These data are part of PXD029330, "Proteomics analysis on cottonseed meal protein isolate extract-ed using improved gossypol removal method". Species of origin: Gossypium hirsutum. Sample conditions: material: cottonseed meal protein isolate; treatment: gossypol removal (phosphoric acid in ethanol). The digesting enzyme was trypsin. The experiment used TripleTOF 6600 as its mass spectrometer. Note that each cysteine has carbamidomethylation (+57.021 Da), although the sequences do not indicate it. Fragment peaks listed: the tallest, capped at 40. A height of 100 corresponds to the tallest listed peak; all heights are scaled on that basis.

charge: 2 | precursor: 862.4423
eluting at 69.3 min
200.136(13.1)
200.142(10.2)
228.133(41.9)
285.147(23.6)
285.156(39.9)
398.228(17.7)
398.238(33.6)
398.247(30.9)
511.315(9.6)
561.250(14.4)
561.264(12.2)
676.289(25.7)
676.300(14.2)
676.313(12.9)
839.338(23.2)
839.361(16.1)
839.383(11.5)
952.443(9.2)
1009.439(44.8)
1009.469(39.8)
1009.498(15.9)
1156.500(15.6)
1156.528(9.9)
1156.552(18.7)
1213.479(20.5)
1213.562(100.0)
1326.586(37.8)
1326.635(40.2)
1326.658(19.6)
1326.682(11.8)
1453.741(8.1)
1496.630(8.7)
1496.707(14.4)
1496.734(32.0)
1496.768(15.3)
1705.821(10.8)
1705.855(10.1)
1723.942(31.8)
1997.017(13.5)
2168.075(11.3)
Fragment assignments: 561.264 -> y5 | 676.289 -> y6 +N(+0.98) | 839.361 -> y7 +Y | 952.443 -> y8 +L | 1009.469 -> y9 +G | 1156.528 -> y10 +F | 1213.562 -> y11 +G | 1326.635 -> y12 +L | 1496.734 -> y14 +GL | 228.133 -> b2 +NL | 285.156 -> b3 +G | 398.238 -> b4 +L | 511.315 -> b5 +L | 200.142 -> a2
Possible identities: {"NLGLLGFGLYN(+0.98)GQDNK": "near certain"}
Chemical formula: C77H118N20O25 | Theoretical neutral mass: 1722.8577 Da | Mass error: +7.2 ppm | Explained intensity: 47% | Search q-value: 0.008 | Observed mass: 1722.870 Da